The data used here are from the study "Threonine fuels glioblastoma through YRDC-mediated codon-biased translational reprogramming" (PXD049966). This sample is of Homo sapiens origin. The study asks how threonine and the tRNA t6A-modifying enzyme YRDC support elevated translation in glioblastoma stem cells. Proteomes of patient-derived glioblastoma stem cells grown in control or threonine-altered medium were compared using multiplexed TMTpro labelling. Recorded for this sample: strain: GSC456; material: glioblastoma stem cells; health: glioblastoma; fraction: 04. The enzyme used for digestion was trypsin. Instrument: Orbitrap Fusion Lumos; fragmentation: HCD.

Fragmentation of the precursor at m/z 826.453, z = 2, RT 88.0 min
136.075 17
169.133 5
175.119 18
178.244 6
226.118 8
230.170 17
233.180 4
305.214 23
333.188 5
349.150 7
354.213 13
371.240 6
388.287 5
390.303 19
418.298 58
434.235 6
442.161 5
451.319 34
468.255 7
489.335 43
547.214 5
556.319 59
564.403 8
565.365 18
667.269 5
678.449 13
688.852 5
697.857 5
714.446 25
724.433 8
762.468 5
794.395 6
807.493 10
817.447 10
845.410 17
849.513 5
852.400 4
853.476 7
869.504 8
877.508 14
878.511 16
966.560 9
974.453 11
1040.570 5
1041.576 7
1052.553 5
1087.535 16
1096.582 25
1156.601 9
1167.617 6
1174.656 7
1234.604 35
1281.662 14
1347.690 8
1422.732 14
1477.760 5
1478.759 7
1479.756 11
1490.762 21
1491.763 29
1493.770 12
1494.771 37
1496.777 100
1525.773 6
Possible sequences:
- [+304.2071]-LFLESSDANPVR (confidence 0.99)
Molecular formula: C67[13C]7H119N17[15N]2O23; Bond coverage: 8 of 11; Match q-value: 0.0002; Protein match: Midasin (MDN1, Q9NU22); Observed mass: 1650.891 Da
Assignments: {"175.119": "y1 +R", "371.240": "y3 +PV", "556.319": "y5 +AN", "845.410": "y8 +SSD", "974.453": "y9 +E", "1087.535": "y10 +L", "1234.604": "y11 +F", "418.298": "b1 +[+304.2071]-L", "565.365": "b2 +F", "678.449": "b3 +L", "807.493": "b4 +E", "1096.582": "b7 +SSD", "1167.617": "b8 +A", "1281.662": "b9 +N", "354.213": "y3-NH3", "468.255": "y4-NH3", "390.303": "a1", "817.447": "prec-H2O++", "305.214": "intact tag"}